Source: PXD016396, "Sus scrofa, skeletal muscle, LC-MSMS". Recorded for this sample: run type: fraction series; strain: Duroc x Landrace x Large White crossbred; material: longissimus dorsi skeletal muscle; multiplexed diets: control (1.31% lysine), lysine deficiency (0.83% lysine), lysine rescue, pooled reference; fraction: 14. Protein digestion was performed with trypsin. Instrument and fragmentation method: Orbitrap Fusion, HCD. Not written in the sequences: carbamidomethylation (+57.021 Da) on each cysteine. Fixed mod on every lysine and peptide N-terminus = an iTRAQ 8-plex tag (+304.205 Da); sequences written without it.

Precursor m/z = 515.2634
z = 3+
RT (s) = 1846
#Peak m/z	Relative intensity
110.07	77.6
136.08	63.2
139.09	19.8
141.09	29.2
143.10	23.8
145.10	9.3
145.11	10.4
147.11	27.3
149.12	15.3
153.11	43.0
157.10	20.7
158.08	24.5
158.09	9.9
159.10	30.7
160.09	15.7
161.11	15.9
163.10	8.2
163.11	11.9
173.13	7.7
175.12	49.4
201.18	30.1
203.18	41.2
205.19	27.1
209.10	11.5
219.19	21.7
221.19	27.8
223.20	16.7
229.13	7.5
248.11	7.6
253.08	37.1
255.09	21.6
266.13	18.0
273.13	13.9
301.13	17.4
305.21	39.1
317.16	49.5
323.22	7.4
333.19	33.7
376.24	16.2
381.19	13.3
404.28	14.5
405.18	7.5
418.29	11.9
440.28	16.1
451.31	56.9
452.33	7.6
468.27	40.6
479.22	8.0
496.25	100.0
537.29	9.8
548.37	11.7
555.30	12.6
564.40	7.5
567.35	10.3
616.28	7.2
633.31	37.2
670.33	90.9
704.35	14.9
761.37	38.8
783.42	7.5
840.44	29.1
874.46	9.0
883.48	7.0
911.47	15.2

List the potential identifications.
YSDLGAHYSAR (confidence 99%)

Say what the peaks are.
ion	m/z
y1 +R	175.12
y3 +SA	333.19
y4 +Y	496.25
y5 +H	633.31
y5²⁺	317.16
y6 +A	704.35
y7 +G	761.37
y7²⁺	381.19
y8 +L	874.46
b1 +Y	468.27
b2 +S	555.30
b3 +D	670.33
b4 +L	783.42
b5 +G	840.44
b6 +A	911.47
y1-NH3	158.09
y2-NH3	229.13
y4-NH3	479.22
y5-NH3	616.28
b2-H2O	537.29
a1	440.28
a6	883.48
int. AH	209.10
int. GAH	266.13
int. HY-CO	273.13
int. HY	301.13
imm. H	110.07
imm. Y	136.08